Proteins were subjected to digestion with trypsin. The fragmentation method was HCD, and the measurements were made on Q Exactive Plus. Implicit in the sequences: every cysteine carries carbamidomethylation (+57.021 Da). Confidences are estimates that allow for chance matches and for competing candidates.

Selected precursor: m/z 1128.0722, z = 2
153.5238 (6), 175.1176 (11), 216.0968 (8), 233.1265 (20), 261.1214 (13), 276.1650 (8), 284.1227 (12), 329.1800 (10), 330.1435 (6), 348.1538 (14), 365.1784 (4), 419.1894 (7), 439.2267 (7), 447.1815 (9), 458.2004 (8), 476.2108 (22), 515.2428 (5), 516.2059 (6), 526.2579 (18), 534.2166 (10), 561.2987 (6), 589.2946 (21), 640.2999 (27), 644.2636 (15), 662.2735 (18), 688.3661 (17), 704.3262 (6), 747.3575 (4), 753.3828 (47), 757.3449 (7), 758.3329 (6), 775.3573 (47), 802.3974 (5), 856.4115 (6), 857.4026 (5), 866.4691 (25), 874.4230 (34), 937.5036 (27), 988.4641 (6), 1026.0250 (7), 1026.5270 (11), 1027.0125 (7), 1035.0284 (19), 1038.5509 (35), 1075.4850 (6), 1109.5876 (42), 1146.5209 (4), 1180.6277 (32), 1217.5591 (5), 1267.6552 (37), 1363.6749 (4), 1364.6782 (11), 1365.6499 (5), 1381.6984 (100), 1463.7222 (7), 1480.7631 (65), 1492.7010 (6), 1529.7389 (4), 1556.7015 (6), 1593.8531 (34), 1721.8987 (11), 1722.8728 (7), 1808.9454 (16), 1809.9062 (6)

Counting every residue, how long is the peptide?
Its length is 21 residues.

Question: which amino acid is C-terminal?
Arginine, R.

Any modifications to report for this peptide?
None to report.

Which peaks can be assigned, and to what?
y1 = 175.12, y2 = 276.17, y3 = 439.23, y4 = 526.26, y5 = 640.30, y6 = 753.38, y7 = 866.47, y8 = 937.50, y9 = 1038.55, y10 = 1109.59, y11 = 1180.63, y12 = 1267.66, y13 = 1381.70, y14 = 1480.76, y15 = 1593.85, y16 = 1721.90, y17 = 1808.95, y19++ = 1035.03, b3 = 284.12, b4 = 447.18, b5 = 534.22, b6 = 662.27, b7 = 775.36, b8 = 874.42, b9 = 988.46, y13-H2O = 1363.67, y13-NH3 = 1364.68, y19-H2O++ = 1026.03, b5-H2O = 516.21, b6-H2O = 644.26, b7-H2O = 757.34, b7-NH3 = 758.33, b8-H2O = 856.41, b8-NH3 = 857.40, a4 = 419.19, a7 = 747.36, int(SQ) = 216.10, int(PY-CO) = 233.13, int(PY) = 261.12, int(SQL) = 329.18, int(PYS-H2O) = 330.14, int(PYS) = 348.15, int(PYSQ) = 476.21, int(PYSQL) = 589.29, int(PYSQLV) = 688.37, y19-H2O++ isotope = 1026.53

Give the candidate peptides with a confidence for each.
ADPYSQLVNSAATAILNSYTR (firm)

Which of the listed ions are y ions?
y1, y2, y3, y4, y5, y6, y7, y8, y9, y10, y11, y12, y13, y14, y15, y16, y17 and y19.

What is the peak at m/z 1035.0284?
m/z 1035.0284 is assigned as y19++, that is, the last 19 residues (PYSQLVNSAATAILNSYTR), charge 2+.

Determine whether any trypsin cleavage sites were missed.
No, none.

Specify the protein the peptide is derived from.
Uncharacterized protein (AXG93_3242s1390, A0A176WHB5), residues 357 to 377; number of other genes with the same peptide: 1.